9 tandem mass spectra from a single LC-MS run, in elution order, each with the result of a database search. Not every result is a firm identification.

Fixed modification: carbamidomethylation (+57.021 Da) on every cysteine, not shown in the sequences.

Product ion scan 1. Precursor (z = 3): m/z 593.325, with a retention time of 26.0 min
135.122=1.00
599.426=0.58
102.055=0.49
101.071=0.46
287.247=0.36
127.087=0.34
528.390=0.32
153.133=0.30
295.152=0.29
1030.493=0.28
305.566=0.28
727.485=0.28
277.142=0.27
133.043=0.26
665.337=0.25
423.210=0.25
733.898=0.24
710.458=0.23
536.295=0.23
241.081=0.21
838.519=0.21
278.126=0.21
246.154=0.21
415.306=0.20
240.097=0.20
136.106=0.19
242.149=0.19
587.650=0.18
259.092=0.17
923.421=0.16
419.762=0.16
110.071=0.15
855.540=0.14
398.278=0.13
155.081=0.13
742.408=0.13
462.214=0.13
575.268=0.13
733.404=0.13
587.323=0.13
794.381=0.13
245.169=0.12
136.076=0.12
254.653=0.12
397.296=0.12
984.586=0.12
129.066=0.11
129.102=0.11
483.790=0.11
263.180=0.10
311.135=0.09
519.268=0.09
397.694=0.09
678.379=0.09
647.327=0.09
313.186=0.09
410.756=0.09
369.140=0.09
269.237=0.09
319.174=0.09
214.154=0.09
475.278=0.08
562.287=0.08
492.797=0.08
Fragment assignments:
  153.133 y1 +K[+6.0201]
  287.247 y2 +K[+6.0201]
  415.306 y3 +Q
  528.390 y4 +L
  599.426 y5 +A
  727.485 y6 +Q
  855.540 y7 +Q
  984.586 y8 +E
  492.797 y8 2+
  678.379 y11 2+ +LEE
  742.408 y12 2+ +Q
  295.152 b2 +CK[+6.0201]
  423.210 b3 +Q
  536.295 b4 +L
  665.337 b5 +E
  794.381 b6 +E
  397.694 b6 2+
  923.421 b7 +E
  462.214 b7 2+
  135.122 y1-H2O
  136.106 y1-NH3
  269.237 y2-H2O
  397.296 y3-H2O
  398.278 y3-NH3
  710.458 y6-NH3
  838.519 y7-NH3
  419.762 y7-NH3 2+
  483.790 y8-H2O 2+
  733.404 y12-H2O 2+
  733.898 y12-NH3 2+
  277.142 b2-H2O
  278.126 b2-NH3
  519.268 b4-NH3
  647.327 b5-H2O
  133.043 a1
  587.323 parent-H2O 3+
  587.650 parent-NH3 3+
  214.154 internal-QL-CO
  241.081 internal-EE-H2O
  242.149 internal-QL
  259.092 internal-EE
  263.180 internal-K[+6.0201]Q
  313.186 internal-QAL
  101.071 immonium Q
  102.055 immonium E
Interpretation: CK[+6.0201]QLEEEQQALQK[+6.0201]K[+6.0201], 0.99
Formula: C55[13C]18H126N22O26S
Calculated monoisotopic mass: 1776.9538 Da
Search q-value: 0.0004
Organism: Mus musculus

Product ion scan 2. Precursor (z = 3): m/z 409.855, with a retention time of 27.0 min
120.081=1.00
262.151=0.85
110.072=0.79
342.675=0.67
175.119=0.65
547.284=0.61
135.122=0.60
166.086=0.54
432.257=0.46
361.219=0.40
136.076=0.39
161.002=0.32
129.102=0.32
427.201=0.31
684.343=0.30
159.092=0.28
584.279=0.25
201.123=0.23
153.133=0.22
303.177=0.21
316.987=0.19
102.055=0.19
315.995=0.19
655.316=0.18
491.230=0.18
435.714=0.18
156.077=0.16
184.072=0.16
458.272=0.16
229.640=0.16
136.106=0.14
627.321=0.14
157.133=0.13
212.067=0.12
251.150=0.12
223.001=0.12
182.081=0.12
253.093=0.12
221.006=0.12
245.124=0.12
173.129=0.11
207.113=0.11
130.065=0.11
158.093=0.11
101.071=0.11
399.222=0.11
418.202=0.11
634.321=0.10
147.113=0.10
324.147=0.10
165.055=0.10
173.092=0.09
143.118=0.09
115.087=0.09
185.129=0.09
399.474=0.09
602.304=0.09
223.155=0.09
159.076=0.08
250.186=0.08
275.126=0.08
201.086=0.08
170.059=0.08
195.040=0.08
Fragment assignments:
  175.119 y1 +R
  262.151 y2 +S
  361.219 y3 +V
  432.257 y4 +A
  547.284 y5 +D
  684.343 y6 +H
  342.675 y6 2+
  435.714 y7 2+ +W
  158.093 y1-NH3
  245.124 y2-NH3
  427.201 y7-NH3 2+
  491.230 y8-H2O 2+
  212.067 b2-NH3
  253.093 internal-HD
  324.147 internal-WH
  102.055 immonium E
  110.072 immonium H
  159.092 immonium W
Interpretation: NNEWHDAVSR, 0.99
Formula: C51H74N18O18
Calculated monoisotopic mass: 1226.5428 Da
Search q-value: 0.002
Organism: Mus musculus

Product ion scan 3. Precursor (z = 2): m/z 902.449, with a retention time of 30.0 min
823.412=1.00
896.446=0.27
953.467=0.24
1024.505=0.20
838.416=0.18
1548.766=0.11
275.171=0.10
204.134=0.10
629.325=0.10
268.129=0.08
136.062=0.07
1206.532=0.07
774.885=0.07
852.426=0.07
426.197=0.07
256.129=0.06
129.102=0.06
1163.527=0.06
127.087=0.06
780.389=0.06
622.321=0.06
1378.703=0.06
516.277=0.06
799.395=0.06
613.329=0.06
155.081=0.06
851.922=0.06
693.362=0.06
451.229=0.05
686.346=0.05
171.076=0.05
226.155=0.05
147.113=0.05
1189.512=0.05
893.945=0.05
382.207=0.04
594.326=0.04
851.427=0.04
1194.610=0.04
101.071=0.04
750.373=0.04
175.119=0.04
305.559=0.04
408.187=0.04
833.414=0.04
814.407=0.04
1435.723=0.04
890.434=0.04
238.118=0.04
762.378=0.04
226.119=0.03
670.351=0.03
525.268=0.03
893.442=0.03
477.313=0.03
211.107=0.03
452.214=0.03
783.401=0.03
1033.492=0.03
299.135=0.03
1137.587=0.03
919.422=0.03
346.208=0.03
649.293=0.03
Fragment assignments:
  147.113 y1 +K
  204.134 y2 +G
  275.171 y3 +A
  346.208 y4 +A
  516.277 y6 +P[+15.9949]G
  629.325 y7 +P[+15.9949]
  686.346 y8 +G
  799.395 y9 +P[+15.9949]
  896.446 y10 +P
  953.467 y11 +G
  1024.505 y12 +A
  1137.587 y13 +I
  1194.610 y14 +G
  1378.703 y16 +PS
  1435.723 y17 +G
  1548.766 y18 +P[+15.9949]
  774.885 y18 2+
  823.412 y19 2+ +P
  851.922 y20 2+ +G
  256.129 b3 +TGP
  426.197 b5 +P[+15.9949]G
  780.389 b9
  851.427 b10 +A
  129.102 y1-H2O
  814.407 y19-H2O 2+
  238.118 b3-H2O
  408.187 b5-H2O
  649.293 b8-H2O
  762.378 b9-H2O
  833.414 b10-H2O
  890.434 b11-H2O
  893.442 parent-H2O 2+
  127.087 internal-GP-CO
  155.081 internal-GP
  171.076 internal-P[+15.9949]G
  211.107 internal-PP[+15.9949]
  226.119 internal-AGP
  268.129 internal-GPP[+15.9949]
  299.135 internal-GPSG
  452.214 internal-PP[+15.9949]GPS
  525.268 internal-P[+15.9949]GPSGI
  852.426 y20 2+ 13C
  893.945 parent-H2O 2+ 13C
Interpretation: TGPP[+15.9949]GPSGIAGPP[+15.9949]GP[+15.9949]P[+15.9949]GAAGK, 0.50 or TGPP[+15.9949]GPSGIAGP[+15.9949]P[+15.9949]GPP[+15.9949]GAAGK, 0.20 or other, 0.30
The fragments leave the site open.

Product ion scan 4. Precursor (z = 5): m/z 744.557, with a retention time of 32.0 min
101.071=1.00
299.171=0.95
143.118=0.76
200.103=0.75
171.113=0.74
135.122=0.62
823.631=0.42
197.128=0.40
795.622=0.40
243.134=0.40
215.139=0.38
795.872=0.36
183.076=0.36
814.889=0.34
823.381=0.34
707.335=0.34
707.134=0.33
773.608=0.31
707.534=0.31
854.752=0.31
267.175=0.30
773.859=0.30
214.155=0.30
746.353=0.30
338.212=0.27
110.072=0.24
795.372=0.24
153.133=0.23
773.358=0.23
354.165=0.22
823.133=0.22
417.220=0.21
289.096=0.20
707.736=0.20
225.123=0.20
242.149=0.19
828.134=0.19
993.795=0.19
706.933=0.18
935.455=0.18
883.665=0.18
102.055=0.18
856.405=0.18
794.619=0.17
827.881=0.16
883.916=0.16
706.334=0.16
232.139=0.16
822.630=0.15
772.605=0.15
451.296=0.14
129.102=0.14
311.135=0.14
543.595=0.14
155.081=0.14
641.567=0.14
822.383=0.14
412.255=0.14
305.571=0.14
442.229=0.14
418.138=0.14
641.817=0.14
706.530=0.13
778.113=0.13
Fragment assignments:
  153.133 y1 +K[+6.0201]
  267.175 y2 +N
  338.212 y3 +A
  451.296 y4 +I
  746.353 y13 2+
  814.889 y14 2+ +H
  543.595 y14 3+
  935.455 y16 2+ +QI
  854.752 y22 3+
  993.795 y25 3+ +CQE
  171.113 b2 +VA
  299.171 b3 +Q
  412.255 b4 +L
  135.122 y1-H2O
  143.118 a2
  418.138 internal-CQE
  442.229 internal-AQLE
  101.071 immonium Q
  102.055 immonium E
  110.072 immonium H
Interpretation: VAQLEAQCQEPCK[+6.0201]DSVQIHDTTGK[+6.0201]DCQEIANK[+6.0201], 0.90
Formula: C132[13C]18H246N46O57S3
Calculated monoisotopic mass: 3717.7531 Da
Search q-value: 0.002
Organism: Mus musculus

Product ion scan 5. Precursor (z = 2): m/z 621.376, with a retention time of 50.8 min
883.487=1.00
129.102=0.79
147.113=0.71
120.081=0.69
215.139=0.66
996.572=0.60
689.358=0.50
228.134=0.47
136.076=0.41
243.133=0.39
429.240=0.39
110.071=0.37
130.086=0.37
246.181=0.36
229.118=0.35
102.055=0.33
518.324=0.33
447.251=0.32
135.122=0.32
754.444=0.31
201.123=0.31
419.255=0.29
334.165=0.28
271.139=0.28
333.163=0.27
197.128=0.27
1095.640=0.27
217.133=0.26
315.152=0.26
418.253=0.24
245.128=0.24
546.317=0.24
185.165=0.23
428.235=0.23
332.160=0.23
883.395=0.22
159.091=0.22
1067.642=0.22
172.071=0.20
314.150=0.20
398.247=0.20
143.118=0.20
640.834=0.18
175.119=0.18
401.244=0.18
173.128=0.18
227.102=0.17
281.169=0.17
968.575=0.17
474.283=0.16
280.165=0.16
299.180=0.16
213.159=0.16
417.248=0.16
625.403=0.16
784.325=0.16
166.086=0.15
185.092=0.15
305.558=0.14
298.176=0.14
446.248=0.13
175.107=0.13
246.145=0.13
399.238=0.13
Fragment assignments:
  147.113 y1 +K
  246.181 y2 +V
  399.238 b3 +RLE
  625.403 b5 +IL
  754.444 b6 +E
  883.487 b7 +E
  996.572 b8 +L
  1095.640 b9 +V
  129.102 y1-H2O
  130.086 y1-NH3
  1067.642 y9-H2O
  968.575 a8
  102.055 immonium E
Interpretation: RLEILEELVK, 0.99
Formula: C56H100N14O17
Calculated monoisotopic mass: 1240.7391 Da
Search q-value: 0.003

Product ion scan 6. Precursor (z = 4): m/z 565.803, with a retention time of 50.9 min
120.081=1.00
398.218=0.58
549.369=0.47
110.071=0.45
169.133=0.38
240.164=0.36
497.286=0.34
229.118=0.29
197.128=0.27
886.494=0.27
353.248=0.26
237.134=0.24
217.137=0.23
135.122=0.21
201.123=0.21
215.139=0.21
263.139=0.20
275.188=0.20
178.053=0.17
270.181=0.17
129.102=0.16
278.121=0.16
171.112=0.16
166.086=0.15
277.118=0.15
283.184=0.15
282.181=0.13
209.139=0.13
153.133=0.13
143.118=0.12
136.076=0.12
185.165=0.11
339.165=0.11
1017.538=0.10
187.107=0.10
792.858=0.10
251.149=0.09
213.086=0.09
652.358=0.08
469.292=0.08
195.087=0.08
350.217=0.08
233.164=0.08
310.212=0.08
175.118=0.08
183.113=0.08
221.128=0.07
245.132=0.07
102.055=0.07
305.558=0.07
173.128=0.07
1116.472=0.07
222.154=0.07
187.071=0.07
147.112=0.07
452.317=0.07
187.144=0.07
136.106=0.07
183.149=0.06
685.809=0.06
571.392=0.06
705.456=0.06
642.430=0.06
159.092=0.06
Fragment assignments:
  153.133 y1 +K[+6.0201]
  240.164 y2 +S
  353.248 y3 +I
  452.317 y4 +V
  549.369 y5 +P
  275.188 y5 2+
  705.456 y7 +GV
  652.358 y12 2+
  398.218 b3 +FLH
  497.286 b4 +V
  135.122 y1-H2O
  136.106 y1-NH3
  222.154 y2-H2O
  233.164 a2
  469.292 a4
  310.212 internal-PVI
  350.217 internal-LHV
  102.055 immonium E
  110.071 immonium H
  120.081 immonium F
Interpretation: FLHVPDTFEGHFQGVPVISK[+6.0201], 0.90
Formula: C101[13C]6H156N26O28
Calculated monoisotopic mass: 2259.1784 Da
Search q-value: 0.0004
Organism: Mus musculus

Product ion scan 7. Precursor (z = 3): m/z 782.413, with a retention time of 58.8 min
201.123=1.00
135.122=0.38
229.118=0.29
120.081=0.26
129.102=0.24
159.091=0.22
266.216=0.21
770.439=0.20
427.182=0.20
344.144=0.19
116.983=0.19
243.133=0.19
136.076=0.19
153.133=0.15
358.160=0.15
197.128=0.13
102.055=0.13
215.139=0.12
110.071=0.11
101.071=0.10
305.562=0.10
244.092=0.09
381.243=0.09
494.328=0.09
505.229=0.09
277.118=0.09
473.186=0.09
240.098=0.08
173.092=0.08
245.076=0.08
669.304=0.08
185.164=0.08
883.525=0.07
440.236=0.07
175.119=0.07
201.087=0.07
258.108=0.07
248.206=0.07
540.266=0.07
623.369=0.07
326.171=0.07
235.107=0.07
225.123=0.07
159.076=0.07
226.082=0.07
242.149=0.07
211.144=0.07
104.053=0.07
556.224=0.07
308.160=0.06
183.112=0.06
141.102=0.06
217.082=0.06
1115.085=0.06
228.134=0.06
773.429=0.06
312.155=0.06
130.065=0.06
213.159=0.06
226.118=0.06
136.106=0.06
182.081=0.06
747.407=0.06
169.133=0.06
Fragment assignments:
  153.133 y1 +K[+6.0201]
  266.216 y2 +I
  381.243 y3 +D
  494.328 y4 +I
  623.369 y5 +E
  770.439 y6 +F
  883.525 y7 +I
  773.429 y13 2+
  229.118 b2 +DI
  358.160 b3 +E
  135.122 y1-H2O
  136.106 y1-NH3
  248.206 y2-H2O
  201.123 a2
  505.229 internal-FEID
  101.071 immonium Q
  102.055 immonium E
  120.081 immonium F
Interpretation: DIENQTVLK[+6.0201]DNDAIFEIDIK[+6.0201], 0.99
Formula: C90[13C]12H165N25O37
Calculated monoisotopic mass: 2344.2201 Da
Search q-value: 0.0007
Organism: Mus musculus

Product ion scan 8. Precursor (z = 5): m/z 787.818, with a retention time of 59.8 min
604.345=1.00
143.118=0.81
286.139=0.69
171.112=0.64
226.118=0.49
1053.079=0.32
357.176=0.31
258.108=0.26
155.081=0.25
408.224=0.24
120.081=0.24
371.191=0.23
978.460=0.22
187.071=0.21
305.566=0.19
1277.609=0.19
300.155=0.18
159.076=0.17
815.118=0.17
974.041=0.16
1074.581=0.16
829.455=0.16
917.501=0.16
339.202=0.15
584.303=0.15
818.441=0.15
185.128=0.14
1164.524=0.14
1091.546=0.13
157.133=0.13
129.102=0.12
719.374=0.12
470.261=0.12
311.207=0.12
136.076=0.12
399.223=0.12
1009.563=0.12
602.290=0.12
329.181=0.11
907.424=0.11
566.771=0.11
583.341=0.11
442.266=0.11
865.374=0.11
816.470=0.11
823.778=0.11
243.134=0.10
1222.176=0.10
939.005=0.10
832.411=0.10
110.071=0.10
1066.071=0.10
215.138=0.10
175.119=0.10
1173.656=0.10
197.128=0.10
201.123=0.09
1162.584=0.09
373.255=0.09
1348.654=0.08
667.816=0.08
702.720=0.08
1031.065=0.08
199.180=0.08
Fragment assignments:
  408.224 y3 +NFK
  604.345 y5 +PV
  719.374 y6 +D
  818.441 y7 +V
  171.112 b2 +VA
  286.139 b3 +D
  357.176 b4 +A
  470.261 b5 +L
  129.102 y1-H2O
  602.290 b13-NH3 2+
  143.118 a2
  329.181 a4
  442.266 a5
  226.118 internal-PGA
  258.108 internal-ADA
  300.155 internal-DAL
  339.202 internal-LPGA
  371.191 internal-ADAL
  110.071 immonium H
  120.081 immonium F
Interpretation: VADALAN[+0.9840]AAGHLDDLPGALSALSDLHAHKLRVDPVNFK picked at isotope +2, 0.30 or VADALANAAGHLDDLPGALSALSDLHAHKLRVDPVNFK picked at isotope +3, 0.20 or VADALANAAGHLDDLPGALSALSDLHAHKLRVDPVN[+0.9840]FK picked at isotope +2, 0.05 or other, 0.45
The 1 Da shift has two readings: isotope or deamidation.

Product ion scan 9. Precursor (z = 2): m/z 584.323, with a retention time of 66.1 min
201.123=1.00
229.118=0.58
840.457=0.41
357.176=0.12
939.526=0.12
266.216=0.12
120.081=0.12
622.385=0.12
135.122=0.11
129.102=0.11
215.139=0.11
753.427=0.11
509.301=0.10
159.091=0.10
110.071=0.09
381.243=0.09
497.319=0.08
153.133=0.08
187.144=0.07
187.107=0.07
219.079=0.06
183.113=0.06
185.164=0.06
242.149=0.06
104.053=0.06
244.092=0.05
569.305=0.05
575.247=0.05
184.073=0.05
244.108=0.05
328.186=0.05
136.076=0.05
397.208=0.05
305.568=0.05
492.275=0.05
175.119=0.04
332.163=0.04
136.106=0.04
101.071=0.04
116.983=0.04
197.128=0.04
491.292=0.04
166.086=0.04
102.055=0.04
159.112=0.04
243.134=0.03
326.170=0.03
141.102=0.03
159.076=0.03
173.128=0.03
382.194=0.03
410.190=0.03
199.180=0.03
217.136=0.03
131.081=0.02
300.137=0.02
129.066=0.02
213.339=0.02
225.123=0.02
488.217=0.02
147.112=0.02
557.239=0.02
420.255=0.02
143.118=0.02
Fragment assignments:
  153.133 y1 +K[+6.0201]
  266.216 y2 +L
  381.243 y3 +D
  509.301 y4 +Q
  622.385 y5 +I
  753.427 y6 +M
  840.457 y7 +S
  939.526 y8 +V
  229.118 b2 +DL
  328.186 b3 +V
  135.122 y1-H2O
  136.106 y1-NH3
  491.292 y4-H2O
  492.275 y4-NH3
  397.208 b4-H2O
  201.123 a2
  159.112 internal-VS-CO
  187.107 internal-VS
  219.079 internal-SM
  242.149 internal-IQ
  244.092 internal-QD
  332.163 internal-SMI
  357.176 internal-IQD
  488.217 internal-MIQD
  101.071 immonium Q
  104.053 immonium M
Interpretation: DLVSMIQDLK[+6.0201], 0.99
Formula: C44[13C]6H88N12O17S
Calculated monoisotopic mass: 1166.6312 Da
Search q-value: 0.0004

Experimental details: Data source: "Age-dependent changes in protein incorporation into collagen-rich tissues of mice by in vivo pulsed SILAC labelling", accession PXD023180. Source organism: Mus musculus. Experimental condition: treatment: pulsed SILAC heavy lysine diet. The proteins underwent trypsin digestion. Fragmentation was done with HCD.